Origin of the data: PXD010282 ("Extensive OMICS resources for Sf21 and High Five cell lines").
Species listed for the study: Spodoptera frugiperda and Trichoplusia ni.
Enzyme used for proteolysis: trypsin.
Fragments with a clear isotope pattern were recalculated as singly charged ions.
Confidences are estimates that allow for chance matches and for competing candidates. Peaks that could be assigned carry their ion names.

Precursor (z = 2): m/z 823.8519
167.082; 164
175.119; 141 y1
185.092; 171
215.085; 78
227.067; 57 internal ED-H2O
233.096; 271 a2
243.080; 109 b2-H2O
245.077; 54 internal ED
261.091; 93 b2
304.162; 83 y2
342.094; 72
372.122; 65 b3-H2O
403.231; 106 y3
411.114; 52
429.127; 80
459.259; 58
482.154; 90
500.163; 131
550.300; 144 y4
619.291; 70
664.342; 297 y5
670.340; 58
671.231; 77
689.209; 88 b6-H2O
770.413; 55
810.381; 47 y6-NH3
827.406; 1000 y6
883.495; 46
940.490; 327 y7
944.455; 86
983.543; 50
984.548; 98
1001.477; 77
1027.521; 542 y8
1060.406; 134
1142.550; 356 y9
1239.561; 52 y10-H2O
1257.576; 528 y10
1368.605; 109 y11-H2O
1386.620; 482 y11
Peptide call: EMEDDSIYNFVER
Assignment confidence: confident
Modified residues: none
Molecular formula: C70H103N17O27S
Calculated monoisotopic mass: 1645.6930 Da
Error: -2.3 ppm
Matched intensity: 75%
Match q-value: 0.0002
Measured neutral mass: 1645.689 Da